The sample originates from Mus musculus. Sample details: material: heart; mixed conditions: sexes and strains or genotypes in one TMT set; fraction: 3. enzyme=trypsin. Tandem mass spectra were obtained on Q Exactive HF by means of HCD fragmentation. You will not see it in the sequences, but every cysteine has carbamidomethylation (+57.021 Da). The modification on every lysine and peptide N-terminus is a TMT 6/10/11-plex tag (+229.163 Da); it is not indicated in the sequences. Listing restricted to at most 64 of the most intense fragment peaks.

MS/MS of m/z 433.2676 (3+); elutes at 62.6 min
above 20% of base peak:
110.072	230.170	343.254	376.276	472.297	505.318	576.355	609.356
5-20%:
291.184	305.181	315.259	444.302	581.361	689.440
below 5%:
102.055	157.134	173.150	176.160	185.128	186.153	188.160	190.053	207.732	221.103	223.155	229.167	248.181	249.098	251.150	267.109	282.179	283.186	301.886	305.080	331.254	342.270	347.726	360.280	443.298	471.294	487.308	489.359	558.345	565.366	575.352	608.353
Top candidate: LEHLAEK
Confidence: confident
Chemical formula: C53[13C]8H102N12[15N]2O16
Theoretical neutral mass: 1296.7807 Da
Mass error: +0.2 ppm
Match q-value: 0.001
Source protein: Alpha-actinin-2 (Actn2, Q9JI91)
Organism: Mus musculus
Observed mass: 1296.781 Da
Residues the ladder does not order: none
Assignments: b2+ 472.30; imm H 110.07; y3+ 576.36; intact tag 230.17; b3+ 609.36; y1+ 376.28; b1+ 343.25; y2+ 505.32; a2+ 444.30; a3+ 581.36; b3++ 305.18; a1+ 315.26; y4+ 689.44; y2-H2O+ 487.31; int(LA-CO) 157.13; imm E 102.06; int(EH) 267.11; int(HL-CO) 223.16; int(EH-H2O) 249.10; y3-H2O+ 558.35; int(LA) 185.13; int(HL) 251.15